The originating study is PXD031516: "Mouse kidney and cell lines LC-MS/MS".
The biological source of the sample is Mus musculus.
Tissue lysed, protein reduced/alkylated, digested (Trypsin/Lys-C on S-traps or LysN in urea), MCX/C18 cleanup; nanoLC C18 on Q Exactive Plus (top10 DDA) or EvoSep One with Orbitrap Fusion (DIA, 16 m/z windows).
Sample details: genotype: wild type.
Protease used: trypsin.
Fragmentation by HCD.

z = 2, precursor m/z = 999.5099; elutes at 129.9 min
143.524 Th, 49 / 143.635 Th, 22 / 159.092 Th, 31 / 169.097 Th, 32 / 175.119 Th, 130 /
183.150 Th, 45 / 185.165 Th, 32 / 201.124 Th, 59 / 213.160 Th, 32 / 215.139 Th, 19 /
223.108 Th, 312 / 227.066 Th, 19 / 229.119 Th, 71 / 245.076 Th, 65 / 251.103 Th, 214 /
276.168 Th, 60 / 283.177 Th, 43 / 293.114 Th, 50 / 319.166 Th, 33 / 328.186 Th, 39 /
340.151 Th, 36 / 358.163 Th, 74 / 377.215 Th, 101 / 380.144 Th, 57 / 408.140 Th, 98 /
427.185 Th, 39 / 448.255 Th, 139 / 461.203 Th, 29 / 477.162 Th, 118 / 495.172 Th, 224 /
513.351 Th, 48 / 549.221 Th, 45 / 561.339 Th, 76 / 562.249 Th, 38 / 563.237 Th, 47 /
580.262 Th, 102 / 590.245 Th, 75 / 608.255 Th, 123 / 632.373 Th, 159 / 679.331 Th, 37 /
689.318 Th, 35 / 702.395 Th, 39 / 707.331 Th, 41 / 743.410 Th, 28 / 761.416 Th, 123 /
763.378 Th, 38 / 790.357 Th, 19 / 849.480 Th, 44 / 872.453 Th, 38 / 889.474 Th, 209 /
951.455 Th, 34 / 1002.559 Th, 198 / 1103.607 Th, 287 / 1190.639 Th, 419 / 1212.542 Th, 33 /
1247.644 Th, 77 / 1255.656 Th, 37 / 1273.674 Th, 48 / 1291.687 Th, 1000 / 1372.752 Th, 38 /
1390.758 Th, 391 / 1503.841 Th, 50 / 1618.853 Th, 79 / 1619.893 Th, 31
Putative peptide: SYEDLVTSTLQEALATTR (almost certain)
Mods: none
Calculated monoisotopic mass: 1996.9953 Da
Mass error: +5.0 ppm
Cleavages seen: 16 of 17
Stretches of unproven order: S1-Y2
Assigned peaks: y1 = 175.119, internal-LV-CO = 185.165, internal-VT = 201.124, internal-LV = 213.160, internal-TL = 215.139, a2 = 223.108, internal-ED-H2O = 227.066, internal-DL = 229.119, internal-ED = 245.076, b2 = 251.103, y2 = 276.168, internal-YE = 293.114, internal-DLV = 328.186, internal-EDL-H2O = 340.151, internal-EDL = 358.163, y3 = 377.215, b3 = 380.144, internal-YED = 408.140, y4 = 448.255, b4-H2O = 477.162, b4 = 495.172, y5 = 561.339, a5 = 580.262, b5-H2O = 590.245, b5 = 608.255, y6 = 632.373, a6 = 679.331, b6-H2O = 689.318, b6 = 707.331, y7-H2O = 743.410, y7 = 761.416, b7-H2O = 790.357, y8-NH3 = 872.453, y8 = 889.474, y9 = 1002.559, y10 = 1103.607, y11 = 1190.639, y12-H2O = 1273.674, y12 = 1291.687, y13-H2O = 1372.752, y13 = 1390.758, y14 = 1503.841, y15 = 1618.853